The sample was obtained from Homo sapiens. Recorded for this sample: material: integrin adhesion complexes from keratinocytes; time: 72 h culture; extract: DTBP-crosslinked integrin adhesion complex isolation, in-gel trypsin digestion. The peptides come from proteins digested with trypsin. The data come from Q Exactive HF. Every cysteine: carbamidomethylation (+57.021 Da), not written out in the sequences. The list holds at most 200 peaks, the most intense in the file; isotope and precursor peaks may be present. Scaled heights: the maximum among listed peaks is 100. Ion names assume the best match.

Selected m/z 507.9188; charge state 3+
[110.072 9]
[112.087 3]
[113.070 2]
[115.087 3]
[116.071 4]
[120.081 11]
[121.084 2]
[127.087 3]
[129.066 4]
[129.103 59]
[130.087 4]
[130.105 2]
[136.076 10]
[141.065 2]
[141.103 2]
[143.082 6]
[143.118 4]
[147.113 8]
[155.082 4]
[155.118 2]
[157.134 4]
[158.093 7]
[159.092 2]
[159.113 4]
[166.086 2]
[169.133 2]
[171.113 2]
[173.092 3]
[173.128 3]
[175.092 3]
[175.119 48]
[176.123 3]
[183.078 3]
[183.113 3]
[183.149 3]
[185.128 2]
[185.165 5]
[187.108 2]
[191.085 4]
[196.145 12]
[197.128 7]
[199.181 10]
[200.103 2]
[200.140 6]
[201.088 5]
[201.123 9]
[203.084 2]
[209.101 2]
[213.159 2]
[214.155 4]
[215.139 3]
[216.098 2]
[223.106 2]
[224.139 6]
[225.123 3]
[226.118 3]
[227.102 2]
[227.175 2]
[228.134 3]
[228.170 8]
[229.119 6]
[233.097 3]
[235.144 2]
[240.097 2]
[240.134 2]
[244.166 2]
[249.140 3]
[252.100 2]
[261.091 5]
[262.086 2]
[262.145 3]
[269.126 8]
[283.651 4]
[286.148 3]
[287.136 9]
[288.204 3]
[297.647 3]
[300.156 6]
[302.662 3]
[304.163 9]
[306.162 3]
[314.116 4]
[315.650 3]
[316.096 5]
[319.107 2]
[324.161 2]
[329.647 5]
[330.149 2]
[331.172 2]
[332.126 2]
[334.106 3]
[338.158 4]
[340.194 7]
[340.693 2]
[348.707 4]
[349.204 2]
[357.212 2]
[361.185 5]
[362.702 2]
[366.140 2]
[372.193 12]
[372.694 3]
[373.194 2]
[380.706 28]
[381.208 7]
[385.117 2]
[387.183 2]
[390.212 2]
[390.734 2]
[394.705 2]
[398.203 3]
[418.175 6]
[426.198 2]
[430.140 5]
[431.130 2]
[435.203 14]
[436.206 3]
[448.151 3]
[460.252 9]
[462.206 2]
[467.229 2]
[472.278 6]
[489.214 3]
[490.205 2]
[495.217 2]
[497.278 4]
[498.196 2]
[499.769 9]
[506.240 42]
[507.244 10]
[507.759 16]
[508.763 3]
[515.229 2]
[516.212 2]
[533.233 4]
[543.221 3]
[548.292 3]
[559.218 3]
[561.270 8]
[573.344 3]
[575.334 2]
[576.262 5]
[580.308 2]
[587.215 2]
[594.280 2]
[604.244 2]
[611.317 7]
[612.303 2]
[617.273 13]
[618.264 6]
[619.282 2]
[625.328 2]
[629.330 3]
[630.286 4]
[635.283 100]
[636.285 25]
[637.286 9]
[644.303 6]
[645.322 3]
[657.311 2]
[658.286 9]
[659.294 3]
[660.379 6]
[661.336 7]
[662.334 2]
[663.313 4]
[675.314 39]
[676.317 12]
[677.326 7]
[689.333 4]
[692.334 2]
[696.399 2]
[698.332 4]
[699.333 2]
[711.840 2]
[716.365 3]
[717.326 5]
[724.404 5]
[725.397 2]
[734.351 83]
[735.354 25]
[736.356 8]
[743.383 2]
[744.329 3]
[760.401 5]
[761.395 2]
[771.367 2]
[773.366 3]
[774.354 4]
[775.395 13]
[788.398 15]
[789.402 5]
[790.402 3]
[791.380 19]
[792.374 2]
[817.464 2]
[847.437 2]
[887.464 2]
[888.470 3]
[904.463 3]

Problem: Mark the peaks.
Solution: 175.12 y1+ | 304.16 y2+ | 435.20 y3+ | 506.24 y4+ | 635.28 y5+ | 734.35 y6+ | 847.44 y7+ | 711.84 y12++ | 228.17 b2+ | 357.21 b3+ | 561.27 b5+ | 675.31 b6+ | 338.16 b6++ | 788.40 b7+ | 394.71 b7++ | 887.46 b8+ | 158.09 y1-NH3+ | 286.15 y2-H2O+ | 287.14 y2-NH3+ | 418.18 y3-NH3+ | 209.10 y3-H2O++ | 489.21 y4-NH3+ | 617.27 y5-H2O+ | 717.33 y6-NH3+ | 611.32 b6-CH4SO+ | 658.29 b6-NH3+ | 329.65 b6-NH3++ | 724.40 b7-CH4SO+ | 771.37 b7-NH3+ | 760.40 a7+ | 173.09 int(EA-CO) | 175.09 int(AM-CO) | 183.08 int(EA-H2O) | 185.17 int(IV-CO) | 200.14 int(NI-CO) | 201.09 int(EA) | 201.12 int(VE-CO) | 203.08 int(AM) | 213.16 int(IV) | 228.13 int(NI) | 229.12 int(VE) | 233.10 int(ME-CO) | 261.09 int(ME) | 262.09 int(M[Oxidation]N) | 300.16 int(VEA) | 314.12 int(EAM-H2O) | 316.10 int(EGM[Oxidation]-H2O) | 319.11 int(GM[Oxidation]N) | 332.13 int(EAM) | 334.11 int(EGM[Oxidation]) | 448.15 int(EGM[Oxidation]N) | 462.21 int(KEGM[Oxidation]) | 112.09 imm. R-NH3 | 176.12 y1+ iso1 | 330.15 b6-NH3++ iso1 | 436.21 y3+ iso1 | 507.24 y4+ iso1 | 636.29 y5+ iso1 | 637.29 y5+ iso2 | 659.29 b6-NH3+ iso1 | 676.32 b6+ iso1 | 677.33 b6+ iso2 | 735.35 y6+ iso1 | 736.36 y6+ iso2 | 789.40 b7+ iso1 | 790.40 b7+ iso2

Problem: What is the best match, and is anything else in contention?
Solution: VKEGM[Oxidation]NIVEAMER
Reliability: 0.98

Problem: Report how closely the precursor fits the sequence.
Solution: The deviation from the calculated m/z of 507.9182 is +1.2 ppm.

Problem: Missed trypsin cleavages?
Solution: The count is 1, after K2.